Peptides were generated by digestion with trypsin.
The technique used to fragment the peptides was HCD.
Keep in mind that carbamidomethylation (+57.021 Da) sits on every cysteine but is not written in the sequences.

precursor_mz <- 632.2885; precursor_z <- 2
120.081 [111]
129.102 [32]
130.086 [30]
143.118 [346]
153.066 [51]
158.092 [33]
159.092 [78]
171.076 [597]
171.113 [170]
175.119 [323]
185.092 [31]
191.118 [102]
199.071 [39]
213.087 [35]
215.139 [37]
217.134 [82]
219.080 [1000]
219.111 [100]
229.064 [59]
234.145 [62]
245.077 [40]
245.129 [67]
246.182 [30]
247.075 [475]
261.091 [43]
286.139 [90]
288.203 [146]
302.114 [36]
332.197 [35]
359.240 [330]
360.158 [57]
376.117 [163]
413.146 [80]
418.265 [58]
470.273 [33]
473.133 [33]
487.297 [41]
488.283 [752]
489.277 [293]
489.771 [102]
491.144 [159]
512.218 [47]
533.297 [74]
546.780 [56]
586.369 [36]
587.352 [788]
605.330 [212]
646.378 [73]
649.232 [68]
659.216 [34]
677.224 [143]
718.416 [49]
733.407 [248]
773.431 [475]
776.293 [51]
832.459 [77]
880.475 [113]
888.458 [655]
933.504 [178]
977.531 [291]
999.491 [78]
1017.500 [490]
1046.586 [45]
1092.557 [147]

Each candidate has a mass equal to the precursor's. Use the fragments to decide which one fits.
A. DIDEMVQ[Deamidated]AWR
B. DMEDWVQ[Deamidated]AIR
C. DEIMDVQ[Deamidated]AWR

B, peptide DMEDWVQ[Deamidated]AIR.

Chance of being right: 99%
Fragment ions:
y1-17 158.092
imm W 159.092
y1 175.119
a2 219.080
b2-18 229.064
int ED 245.077
b2 247.075
int ME 261.091
y2 288.203
int DW 302.114
y3 359.240
b3 376.117
y4-18 470.273
b4-18 473.133
y4 488.283
b4 491.144
y5 587.352
a5 649.232
b5-18 659.216
b5 677.224
y6 773.431
b6 776.293
y7 888.458
y8-18 999.491
y8 1017.500